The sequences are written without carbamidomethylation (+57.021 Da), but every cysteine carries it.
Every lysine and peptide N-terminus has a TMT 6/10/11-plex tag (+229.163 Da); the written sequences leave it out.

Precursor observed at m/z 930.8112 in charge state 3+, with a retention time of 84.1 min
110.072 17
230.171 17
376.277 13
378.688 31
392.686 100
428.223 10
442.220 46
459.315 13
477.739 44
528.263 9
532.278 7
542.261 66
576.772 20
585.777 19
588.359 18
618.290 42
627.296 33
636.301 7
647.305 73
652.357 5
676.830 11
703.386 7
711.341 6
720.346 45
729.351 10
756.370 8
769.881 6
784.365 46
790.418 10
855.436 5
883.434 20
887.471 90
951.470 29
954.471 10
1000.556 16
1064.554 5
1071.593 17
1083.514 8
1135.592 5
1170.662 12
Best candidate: CAADHVAESTVSVVALPSDEM[Oxidation]K (prob. 99%)
Error: +4.9 ppm
Intensity explained: 90%
Cleavages seen: 14 of 21
Taxon: Desulfitobacterium hafniense
Observed mass: 2789.412 Da
Residues the ladder does not order: C1-A3, V11-S12, P17-D19, E20-M21
Peak annotations:
376.277 → y1
652.357 → y3
951.470 → y6
1064.554 → y7
1135.592 → y8
532.278 → b3
647.305 → b4
784.365 → b5
392.686 → b5^2+
883.434 → b6
442.220 → b6^2+
954.471 → b7
477.739 → b7^2+
1083.514 → b8
542.261 → b8^2+
585.777 → b9^2+
636.301 → b10^2+
729.351 → b12^2+
459.315 → y2-CH4SO
588.359 → y3-CH4SO
703.386 → y4-CH4SO
790.418 → y5-CH4SO
887.471 → y6-CH4SO
1000.556 → y7-CH4SO
1071.593 → y8-CH4SO
1170.662 → y9-CH4SO
576.772 → b9-H2O^2+
627.296 → b10-H2O^2+
676.830 → b11-H2O^2+
720.346 → b12-H2O^2+
769.881 → b13-H2O^2+
756.370 → a5
855.436 → a6
110.072 → Imm-H
230.171 → cleaved tag

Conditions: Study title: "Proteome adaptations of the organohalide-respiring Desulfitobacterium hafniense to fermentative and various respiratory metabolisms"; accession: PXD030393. The sample under study is from Desulfitobacterium hafniense DCB-2. Conditions of this sample: strain: DCB-2; material: cells; extract: OFF-Gel peptide fraction; fraction: 01. Digest: trypsin. Data were collected with HCD fragmentation on Orbitrap Fusion Lumos.